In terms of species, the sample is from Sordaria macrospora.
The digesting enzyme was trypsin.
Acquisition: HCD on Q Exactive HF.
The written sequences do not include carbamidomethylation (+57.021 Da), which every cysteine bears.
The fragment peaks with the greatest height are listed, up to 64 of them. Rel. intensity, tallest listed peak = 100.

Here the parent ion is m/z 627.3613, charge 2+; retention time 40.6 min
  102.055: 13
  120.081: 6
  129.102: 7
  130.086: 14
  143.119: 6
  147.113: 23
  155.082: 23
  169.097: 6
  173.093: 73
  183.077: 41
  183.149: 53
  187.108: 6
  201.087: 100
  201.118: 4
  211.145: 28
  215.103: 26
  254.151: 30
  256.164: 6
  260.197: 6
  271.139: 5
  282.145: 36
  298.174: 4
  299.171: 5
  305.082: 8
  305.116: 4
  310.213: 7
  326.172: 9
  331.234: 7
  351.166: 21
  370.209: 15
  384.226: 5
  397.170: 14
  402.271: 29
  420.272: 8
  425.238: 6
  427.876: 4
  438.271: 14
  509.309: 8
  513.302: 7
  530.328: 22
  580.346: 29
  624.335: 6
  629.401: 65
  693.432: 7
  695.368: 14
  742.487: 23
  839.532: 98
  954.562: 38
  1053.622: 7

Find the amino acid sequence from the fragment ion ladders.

The precursor appears at m/z 627.3613 with charge 2+; its neutral mass is 1252.708 Da.

Reading the y ions from the C-terminus, with water plus a proton (19.018) as the start:
y1 147.113: +128.095 = K
y2 260.197: +113.084 = L/I
y3 331.234: +71.037 = A
y4 402.271: +71.037 = A
y5 530.328: +128.057 = Q
y6 629.401: +99.073 = V
y7 742.487: +113.086 = L/I
y8 839.532: +97.045 = P
y9 954.562: +115.030 = D
y10 1053.622: +99.060 = V
Subtracting the last y ion from MH+: 200.09 = perhaps A + E (order unknown)

So far the sequence reads [200.09]VDPLVQAALK, with masses in place of the unread parts. Read L as L or I.

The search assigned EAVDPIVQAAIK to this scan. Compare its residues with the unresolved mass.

200.09 = EA (calculated 200.080)
Peptide mass: 1252.703 Da (calculated).

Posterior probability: 0.99
Explained peaks:
102.055,a1+
129.102,y1-H2O+
130.086,y1-NH3+
147.113,y1+
173.093,a2+
183.077,b2-H2O+
183.149,int. PI-CO
187.108,int. VD-CO
201.087,b2+
211.145,int. PI
215.103,int. VD
256.164,int. AAI
260.197,y2+
271.139,int. QAA
282.145,b3-H2O+
299.171,int. VQA
310.213,int. PIV
326.172,int. DPI
331.234,y3+
370.209,int. VQAA
384.226,int. QAAI
397.170,b4-H2O+
402.271,y4+
420.272,y8++
425.238,int. VDPI
438.271,int. PIVQ
509.309,int. PIVQA
513.302,y5-NH3+
530.328,y5+
580.346,int. PIVQAA
629.401,y6+
742.487,y7+
839.532,y8+
954.562,y9+
1053.622,y10+